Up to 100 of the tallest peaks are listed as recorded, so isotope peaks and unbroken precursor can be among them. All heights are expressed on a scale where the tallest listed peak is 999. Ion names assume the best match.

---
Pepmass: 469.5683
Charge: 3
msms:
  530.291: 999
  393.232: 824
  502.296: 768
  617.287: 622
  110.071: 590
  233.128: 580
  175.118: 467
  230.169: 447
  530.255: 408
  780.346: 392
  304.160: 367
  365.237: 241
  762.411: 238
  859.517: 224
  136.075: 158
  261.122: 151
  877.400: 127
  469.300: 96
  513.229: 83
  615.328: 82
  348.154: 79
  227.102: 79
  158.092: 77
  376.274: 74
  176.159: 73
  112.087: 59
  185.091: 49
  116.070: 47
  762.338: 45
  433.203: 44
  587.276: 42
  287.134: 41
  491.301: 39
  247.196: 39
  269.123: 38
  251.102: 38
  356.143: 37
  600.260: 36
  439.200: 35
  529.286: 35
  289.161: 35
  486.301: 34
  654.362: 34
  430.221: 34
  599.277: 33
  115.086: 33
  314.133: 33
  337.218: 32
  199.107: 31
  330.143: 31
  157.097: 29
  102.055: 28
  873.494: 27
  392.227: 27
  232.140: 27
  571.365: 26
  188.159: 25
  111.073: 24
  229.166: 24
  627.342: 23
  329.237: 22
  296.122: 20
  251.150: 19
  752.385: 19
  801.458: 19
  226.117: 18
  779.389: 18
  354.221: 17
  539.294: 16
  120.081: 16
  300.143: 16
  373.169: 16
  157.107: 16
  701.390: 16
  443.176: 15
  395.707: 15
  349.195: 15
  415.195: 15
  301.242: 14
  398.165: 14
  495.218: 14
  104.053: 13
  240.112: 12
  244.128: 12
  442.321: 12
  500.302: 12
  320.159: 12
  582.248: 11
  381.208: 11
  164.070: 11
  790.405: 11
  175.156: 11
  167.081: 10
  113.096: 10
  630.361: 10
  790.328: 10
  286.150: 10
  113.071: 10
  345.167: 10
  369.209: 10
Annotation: 102.06 immonium E, 110.07 immonium H, 111.07 immonium H M+1, 112.09 immonium R-NH3, 136.08 immonium Y, 157.10 SP-CO internal, 157.11 y1-H2O, 158.09 y1-NH3, 167.08 SP-H2O internal, 175.12 y1, 185.09 SP internal, 199.11 PE-CO internal, 227.10 PE internal, 230.17 intact tag, 233.13 PY-CO internal, 251.10 YS internal, 261.12 PY internal, 286.15 y2-H2O, 287.13 y2-NH3, 296.12 SPE-H2O internal, 300.14 y5-H2O++, 304.16 y2, 314.13 SPE internal, 330.14 PYS-H2O internal, 348.15 PYS internal, 356.14 PEE internal, 365.24 a1, 393.23 b1, 395.71 b4++, 415.20 y3-H2O, 430.22 b5-H2O++, 433.20 y3, 439.20 y7++, 443.18 SPEE internal, 502.30 a2, 513.23 y4-NH3, 530.26 y4, 530.29 b2, 599.28 y5-H2O, 600.26 y5-NH3, 617.29 y5, 627.34 b3, 762.34 y6-H2O, 762.41 a4, 780.35 y6, 790.41 b4, 877.40 y7
Proposed peptides:
1. [TMT6plex]-YHPYSPEER, probability 0.99
Bonds covered: 8 of 8
Species: Nematostella vectensis
Measured neutral mass: 1405.683 Da
Order taken from the database: none

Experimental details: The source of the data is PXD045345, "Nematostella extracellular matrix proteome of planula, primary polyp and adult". The sample was taken from Nematostella vectensis. Conditions of this sample: material: decellularized mesoglea (extracellular matrix). Proteolytic enzyme: trypsin. The mass spectrometer was Q Exactive.